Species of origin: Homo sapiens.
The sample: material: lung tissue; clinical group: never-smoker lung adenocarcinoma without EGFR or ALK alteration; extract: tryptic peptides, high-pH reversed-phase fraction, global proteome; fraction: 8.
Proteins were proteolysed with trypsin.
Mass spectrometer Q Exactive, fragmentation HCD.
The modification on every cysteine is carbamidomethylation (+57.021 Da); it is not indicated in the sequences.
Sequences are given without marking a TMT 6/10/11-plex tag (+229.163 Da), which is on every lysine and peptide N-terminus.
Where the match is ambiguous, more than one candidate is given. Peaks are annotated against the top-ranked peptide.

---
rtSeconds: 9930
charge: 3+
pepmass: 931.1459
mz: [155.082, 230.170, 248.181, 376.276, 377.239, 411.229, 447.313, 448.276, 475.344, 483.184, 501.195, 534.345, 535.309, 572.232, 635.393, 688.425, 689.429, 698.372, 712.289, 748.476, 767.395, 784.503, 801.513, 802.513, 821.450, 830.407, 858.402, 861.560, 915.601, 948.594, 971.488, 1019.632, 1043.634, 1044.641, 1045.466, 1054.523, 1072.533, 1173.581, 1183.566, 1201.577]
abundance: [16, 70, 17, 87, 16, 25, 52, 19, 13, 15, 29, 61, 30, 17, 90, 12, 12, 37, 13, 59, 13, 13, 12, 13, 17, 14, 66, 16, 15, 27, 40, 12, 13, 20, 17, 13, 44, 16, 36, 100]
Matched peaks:
155.082,internal PG
230.170,cleaved tag
376.276,y(1)
377.239,b(1)
447.313,y(2)
448.276,b(2)
501.195,internal PGSGSD
534.345,y(3)
535.309,b(3)
635.393,y(4)
698.372,b(4)
748.476,y(5)
830.407,a(5)
858.402,b(5)
861.560,y(6)
948.594,y(7)
971.488,b(6)
1019.632,y(8)
1054.523,b(7)-H2O
1072.533,b(7)
1173.581,a(8)
1183.566,b(8)-H2O
1201.577,b(8)
Proposed peptide: FASYCLTEPGSGSDAASLLTSAK
Match confidence: almost certain
PTMs: only the fixed ones
Elemental formula: C116[13C]8H197N27[15N]2O41S
Theoretical neutral mass: 2790.4152 Da
Precursor error: +0.3 ppm
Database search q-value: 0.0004
Protein match: Isobutyryl-CoA dehydrogenase, mitochondrial (ACAD8, Q9UKU7)
Location: 155-177
Organism: Homo sapiens
Order not shown by the fragments: P9-A15